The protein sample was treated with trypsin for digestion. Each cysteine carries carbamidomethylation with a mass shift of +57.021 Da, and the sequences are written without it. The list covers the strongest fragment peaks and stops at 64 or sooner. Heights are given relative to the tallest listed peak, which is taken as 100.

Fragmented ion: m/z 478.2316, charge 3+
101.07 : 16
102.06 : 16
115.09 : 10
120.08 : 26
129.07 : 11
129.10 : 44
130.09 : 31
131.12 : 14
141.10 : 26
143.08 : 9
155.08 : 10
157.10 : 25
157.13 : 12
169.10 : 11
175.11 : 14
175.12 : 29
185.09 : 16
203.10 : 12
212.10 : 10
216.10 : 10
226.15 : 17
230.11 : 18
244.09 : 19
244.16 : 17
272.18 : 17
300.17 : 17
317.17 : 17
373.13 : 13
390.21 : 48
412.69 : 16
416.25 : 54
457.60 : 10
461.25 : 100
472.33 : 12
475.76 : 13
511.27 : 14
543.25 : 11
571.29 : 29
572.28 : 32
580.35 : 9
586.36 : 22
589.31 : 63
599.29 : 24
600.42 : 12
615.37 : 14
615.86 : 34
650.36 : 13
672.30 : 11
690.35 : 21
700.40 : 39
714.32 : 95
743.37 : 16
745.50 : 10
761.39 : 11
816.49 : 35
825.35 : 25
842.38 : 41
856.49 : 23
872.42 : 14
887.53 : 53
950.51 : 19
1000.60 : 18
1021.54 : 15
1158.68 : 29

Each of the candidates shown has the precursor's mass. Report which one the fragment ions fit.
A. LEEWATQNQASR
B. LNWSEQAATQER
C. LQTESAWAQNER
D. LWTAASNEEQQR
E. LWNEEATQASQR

Answer: E

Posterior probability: 0.99
Identified fragments: 175.12: y1 | 390.21: y3 | 461.25: y4 | 589.31: y5 | 690.35: y6 | 761.39: y7 | 300.17: b2 | 543.25: b4 | 672.30: b5 | 571.29: y5-H2O | 572.28: y5-NH3 | 872.42: y8-H2O | 272.18: a2 | 373.13: int NEE | 102.06: imm(E)